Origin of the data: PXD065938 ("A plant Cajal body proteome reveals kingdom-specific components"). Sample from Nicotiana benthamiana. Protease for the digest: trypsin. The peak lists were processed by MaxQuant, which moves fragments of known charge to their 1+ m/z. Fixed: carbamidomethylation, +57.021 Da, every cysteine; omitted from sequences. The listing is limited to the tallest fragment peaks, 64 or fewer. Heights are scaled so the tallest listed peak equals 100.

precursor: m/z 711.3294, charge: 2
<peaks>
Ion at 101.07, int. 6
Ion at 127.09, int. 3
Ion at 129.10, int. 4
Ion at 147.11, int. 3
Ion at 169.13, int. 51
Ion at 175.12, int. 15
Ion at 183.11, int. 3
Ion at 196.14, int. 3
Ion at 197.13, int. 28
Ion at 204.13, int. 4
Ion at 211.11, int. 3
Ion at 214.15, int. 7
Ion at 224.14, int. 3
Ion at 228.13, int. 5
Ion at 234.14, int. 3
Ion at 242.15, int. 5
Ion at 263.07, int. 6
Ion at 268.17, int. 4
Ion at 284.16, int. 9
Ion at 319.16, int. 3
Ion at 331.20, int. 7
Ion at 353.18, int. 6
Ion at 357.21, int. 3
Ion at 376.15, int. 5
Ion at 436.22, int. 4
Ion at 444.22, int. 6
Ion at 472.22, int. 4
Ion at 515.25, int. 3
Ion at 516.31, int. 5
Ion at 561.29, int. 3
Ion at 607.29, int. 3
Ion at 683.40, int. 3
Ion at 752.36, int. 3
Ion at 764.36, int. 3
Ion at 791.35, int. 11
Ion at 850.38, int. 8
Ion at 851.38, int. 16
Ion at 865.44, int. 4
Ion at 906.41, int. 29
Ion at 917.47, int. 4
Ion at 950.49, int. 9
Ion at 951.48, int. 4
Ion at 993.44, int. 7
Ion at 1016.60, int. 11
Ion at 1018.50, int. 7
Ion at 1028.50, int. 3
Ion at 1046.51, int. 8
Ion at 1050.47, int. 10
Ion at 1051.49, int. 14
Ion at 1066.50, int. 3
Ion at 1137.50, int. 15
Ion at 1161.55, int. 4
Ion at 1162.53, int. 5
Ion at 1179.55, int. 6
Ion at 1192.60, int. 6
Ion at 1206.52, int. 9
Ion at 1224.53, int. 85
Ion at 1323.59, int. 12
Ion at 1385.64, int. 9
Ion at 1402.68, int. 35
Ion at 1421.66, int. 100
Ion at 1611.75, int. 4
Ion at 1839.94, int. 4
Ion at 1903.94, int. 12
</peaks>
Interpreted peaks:
147.11: y1
234.14: y2
917.47: y8
1046.51: y9
263.07: b2
376.15: b3
129.10: y1-H2O
1028.50: y9-H2O
515.25: y9-NH3²⁺
1421.66: prec
Best hit: M(+15.99)DIENNLNVESK, 0.90
Mods: oxidation on M1
Formula: C57H96N16O24S
Theoretical neutral mass: 1420.6504 Da
Mass error: -4.3 ppm
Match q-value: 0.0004
Order not shown by the fragments: M1-D2, N5-E10